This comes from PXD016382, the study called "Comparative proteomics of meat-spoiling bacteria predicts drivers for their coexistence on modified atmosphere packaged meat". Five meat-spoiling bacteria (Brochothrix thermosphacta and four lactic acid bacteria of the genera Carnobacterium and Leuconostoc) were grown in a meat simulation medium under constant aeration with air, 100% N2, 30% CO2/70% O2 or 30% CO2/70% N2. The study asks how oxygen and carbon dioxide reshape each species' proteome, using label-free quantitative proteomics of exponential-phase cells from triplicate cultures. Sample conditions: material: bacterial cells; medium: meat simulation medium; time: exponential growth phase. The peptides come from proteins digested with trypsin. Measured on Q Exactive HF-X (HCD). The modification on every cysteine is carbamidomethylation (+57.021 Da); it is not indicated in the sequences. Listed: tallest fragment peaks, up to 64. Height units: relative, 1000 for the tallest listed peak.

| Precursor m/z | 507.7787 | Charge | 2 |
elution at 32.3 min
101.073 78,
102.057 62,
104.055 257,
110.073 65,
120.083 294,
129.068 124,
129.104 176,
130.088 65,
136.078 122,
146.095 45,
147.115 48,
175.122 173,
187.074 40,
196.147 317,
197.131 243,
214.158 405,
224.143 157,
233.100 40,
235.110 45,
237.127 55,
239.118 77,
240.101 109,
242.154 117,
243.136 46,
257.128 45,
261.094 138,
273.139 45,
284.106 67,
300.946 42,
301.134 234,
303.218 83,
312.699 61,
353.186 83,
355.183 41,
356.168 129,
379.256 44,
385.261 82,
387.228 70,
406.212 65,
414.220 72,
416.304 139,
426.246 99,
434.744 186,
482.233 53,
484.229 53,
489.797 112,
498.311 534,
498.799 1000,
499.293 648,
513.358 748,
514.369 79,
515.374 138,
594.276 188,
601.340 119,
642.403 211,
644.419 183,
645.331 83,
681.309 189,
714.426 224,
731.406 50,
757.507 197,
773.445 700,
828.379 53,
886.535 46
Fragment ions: 175.122 = y1 +R, 601.340 = y5, 714.426 = y6 +L, 426.246 = y7++ +H, 301.134 = b2 +YH, 414.220 = b3 +L, 273.139 = a2, 102.057 = imm E, 110.073 = imm H, 136.078 = imm Y
Call: YHLVETPR (prob. 90%)
Modifications: none
Calculated monoisotopic mass: 1013.5294 Da
Precursor mass error: +13.2 ppm
Explained intensity: 12%
Cleavages seen: 4 of 7
Source protein: GIY-YIG domain-containing protein (BTBSAS_170011, A0A1D2KEK8)
Location: 112-119
Order not fixed by the main ion series: V4-P7
Likely co-fragmented peptide: QIMEPLRK (2+), giving 147.115 = y1, 242.154 = b2, 303.218 = y2, 416.304 = y3, 513.358 = y4, 642.403 = y5, 773.445 = y6, 886.535 = y7